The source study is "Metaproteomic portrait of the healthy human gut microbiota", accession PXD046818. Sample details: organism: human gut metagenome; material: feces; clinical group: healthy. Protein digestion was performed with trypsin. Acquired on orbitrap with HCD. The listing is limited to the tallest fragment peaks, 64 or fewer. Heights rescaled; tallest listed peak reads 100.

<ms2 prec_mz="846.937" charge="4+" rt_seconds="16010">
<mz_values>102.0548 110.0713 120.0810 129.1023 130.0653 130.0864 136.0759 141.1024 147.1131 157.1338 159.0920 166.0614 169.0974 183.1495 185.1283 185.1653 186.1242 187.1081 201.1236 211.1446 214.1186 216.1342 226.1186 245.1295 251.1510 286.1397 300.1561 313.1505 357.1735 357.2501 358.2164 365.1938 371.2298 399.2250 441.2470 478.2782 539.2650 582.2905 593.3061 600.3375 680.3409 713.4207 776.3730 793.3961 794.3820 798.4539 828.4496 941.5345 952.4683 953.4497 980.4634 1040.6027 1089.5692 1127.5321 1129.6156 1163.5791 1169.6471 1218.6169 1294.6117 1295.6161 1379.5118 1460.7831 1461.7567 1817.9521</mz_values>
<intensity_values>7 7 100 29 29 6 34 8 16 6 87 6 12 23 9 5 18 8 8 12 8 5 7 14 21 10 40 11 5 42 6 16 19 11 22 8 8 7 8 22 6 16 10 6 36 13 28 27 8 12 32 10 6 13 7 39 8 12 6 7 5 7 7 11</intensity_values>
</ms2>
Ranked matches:
1) LHNLN[+0.9840]SNWFPAGSKPFIYQEVIDLGGEPIK - good, 95%
Molecular formula: C158H234N38O45; Calculated mass: 3383.7190 Da; Intensity explained: 71%; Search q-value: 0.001; Precursor neutral mass: 3383.719 Da
Labelled peaks:
immonium E	102.0548
immonium H	110.0713
immonium F	120.0810
y1-18	129.1023
y1-17	130.0864
immonium Y	136.0759
internal PA-28	141.1024
y1	147.1131
immonium W	159.0920
internal PA	169.0974
internal PI-28	183.1495
internal PI	211.1446
internal SK	216.1342
internal PAG	226.1186
internal FP	245.1295
b2	251.1510
internal DLG	286.1397
internal PAGS	313.1505
y3	357.2501
internal PFI	358.2164
b3	365.1938
internal IDLG	399.2250
internal PAGSK	441.2470
b4	478.2782
b5	593.3061
y6	600.3375
b6	680.3409
y7	713.4207
b7-18	776.3730
b7	794.3820
y8	828.4496
y9	941.5345
a8	952.4683
b8	980.4634
y10	1040.6027
b9	1127.5321
y21^2	1129.6156
y11	1169.6471
b11	1295.6161